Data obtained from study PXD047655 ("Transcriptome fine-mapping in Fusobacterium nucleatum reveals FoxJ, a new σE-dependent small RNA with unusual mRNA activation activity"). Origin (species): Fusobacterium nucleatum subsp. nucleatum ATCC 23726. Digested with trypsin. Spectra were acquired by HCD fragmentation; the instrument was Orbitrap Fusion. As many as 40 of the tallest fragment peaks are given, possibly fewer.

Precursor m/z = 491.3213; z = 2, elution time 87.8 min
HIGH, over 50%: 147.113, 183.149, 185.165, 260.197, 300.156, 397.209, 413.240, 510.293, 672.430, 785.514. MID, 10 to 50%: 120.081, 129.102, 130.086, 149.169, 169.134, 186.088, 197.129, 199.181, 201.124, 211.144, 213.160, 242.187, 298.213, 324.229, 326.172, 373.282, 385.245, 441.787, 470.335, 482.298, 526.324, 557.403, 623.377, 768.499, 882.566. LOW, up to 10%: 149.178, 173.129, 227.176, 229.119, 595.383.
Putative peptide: VPLDAIIIK
Reliability: almost certain
Modifications: none; Theoretical neutral mass: 980.6270 Da; Precursor error: +1.0 ppm; Share of listed intensity explained: 66%; Organism: Fusobacterium nucleatum; Stretches of unproven order: A5-I6
Annotated peaks: 147.11 = y1; 260.20 = y2; 373.28 = y3; 557.40 = y5; 672.43 = y6; 785.51 = y7; 882.57 = y8; 441.79 = y8^2; 197.13 = b2; 129.10 = y1-H2O; 130.09 = y1-NH3; 242.19 = y2-H2O; 169.13 = a2; 298.21 = int(AII); 300.16 = int(LDA); 326.17 = int(PLD); 397.21 = int(PLDA); 413.24 = int(LDAI); 510.29 = int(PLDAI); 623.38 = int(PLDAII)